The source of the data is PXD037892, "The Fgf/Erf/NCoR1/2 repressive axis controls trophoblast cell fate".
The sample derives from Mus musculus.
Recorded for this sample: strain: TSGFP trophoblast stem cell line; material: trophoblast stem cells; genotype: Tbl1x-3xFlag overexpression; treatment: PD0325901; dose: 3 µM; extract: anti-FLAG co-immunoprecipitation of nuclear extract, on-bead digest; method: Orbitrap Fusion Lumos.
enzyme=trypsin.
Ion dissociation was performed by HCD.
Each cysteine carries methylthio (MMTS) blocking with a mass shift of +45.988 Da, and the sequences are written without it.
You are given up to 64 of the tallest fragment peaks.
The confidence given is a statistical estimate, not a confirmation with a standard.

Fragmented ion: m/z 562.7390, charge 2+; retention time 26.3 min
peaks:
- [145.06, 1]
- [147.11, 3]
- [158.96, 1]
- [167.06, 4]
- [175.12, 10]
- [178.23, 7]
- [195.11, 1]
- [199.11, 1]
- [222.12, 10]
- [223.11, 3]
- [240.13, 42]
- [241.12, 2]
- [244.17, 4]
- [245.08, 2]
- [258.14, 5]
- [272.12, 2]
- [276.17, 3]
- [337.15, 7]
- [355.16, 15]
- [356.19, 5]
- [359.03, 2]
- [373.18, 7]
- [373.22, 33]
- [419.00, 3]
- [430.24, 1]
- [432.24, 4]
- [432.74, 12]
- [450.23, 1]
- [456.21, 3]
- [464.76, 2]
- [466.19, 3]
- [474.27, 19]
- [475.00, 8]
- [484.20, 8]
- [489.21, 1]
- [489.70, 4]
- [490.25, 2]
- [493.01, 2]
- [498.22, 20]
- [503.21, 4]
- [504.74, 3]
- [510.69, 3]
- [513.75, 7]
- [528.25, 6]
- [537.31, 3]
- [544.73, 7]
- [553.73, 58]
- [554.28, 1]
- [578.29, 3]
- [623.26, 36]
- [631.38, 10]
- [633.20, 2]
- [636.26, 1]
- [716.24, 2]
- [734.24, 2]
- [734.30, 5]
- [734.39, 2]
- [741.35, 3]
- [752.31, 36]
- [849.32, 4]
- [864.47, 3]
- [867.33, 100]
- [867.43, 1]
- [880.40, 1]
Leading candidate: EKDECTPTR [near certain, 99%]
Chemical formula: C43H73N13O18S2 | Explained intensity: 73% | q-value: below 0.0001 | Source protein: U2 snRNP-associated SURP motif-containing protein (U2surp, Q6NV83) | Position in protein: 914-922 | Taxon: Mus musculus | Precursor neutral mass: 1123.463 Da | Stretches of unproven order: none
Ions assigned: y1 at 175.12, y2 at 276.17, y3 at 373.22, y4 at 474.27, y5 at 623.26, y6 at 752.31, y7 at 867.33, y8 2+ at 498.22, b2 at 258.14, b3 at 373.18, y3-NH3 at 356.19, y6-H2O at 734.30, y8-H2O 2+ at 489.21, y8-NH3 2+ at 489.70, b2-H2O at 240.13, b2-NH3 at 241.12, b3-H2O at 355.16, b4-H2O at 484.20, b5-H2O at 633.20, b6-H2O at 734.24, prec-H2O 2+ at 553.73, int TP at 199.11, int DE at 245.08